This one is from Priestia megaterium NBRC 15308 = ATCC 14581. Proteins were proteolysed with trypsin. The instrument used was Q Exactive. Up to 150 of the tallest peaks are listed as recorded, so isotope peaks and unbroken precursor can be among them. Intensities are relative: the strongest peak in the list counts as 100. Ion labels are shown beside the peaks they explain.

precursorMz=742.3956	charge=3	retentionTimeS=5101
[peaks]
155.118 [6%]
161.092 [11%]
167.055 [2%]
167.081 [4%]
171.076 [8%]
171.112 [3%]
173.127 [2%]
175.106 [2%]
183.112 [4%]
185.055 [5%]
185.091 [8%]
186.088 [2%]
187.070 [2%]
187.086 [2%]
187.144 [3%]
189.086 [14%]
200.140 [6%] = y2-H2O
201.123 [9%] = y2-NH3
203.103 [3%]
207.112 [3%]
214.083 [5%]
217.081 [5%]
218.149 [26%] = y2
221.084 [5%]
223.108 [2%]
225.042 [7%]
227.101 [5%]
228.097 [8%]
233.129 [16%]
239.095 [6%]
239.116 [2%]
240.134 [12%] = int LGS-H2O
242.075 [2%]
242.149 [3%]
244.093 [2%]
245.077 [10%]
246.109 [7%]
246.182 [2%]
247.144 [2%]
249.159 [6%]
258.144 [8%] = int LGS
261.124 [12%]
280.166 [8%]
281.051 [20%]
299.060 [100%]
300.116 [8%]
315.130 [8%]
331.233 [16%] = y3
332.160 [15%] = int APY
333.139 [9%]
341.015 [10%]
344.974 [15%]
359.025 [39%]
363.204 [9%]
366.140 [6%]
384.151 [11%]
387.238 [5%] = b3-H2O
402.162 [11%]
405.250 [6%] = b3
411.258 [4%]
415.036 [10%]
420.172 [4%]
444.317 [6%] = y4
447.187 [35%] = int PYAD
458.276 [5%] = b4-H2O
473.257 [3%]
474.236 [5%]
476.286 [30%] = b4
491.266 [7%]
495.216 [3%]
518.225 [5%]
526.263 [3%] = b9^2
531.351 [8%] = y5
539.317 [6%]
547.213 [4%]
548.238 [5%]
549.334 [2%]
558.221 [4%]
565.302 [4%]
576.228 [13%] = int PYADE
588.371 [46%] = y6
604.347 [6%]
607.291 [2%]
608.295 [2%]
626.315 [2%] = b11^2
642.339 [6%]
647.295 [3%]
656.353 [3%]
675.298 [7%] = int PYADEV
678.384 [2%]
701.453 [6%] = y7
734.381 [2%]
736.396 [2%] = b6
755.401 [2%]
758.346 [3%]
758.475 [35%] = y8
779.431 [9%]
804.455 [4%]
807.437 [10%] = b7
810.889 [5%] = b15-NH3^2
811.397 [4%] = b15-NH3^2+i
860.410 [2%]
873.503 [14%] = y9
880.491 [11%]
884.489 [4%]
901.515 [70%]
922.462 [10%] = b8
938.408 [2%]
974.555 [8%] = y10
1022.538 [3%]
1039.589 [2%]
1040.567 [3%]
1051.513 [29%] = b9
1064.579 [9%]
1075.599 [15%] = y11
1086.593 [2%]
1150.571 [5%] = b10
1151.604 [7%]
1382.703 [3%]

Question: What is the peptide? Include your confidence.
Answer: KYIAPYADEVTTDGLGSLIAK (0.99)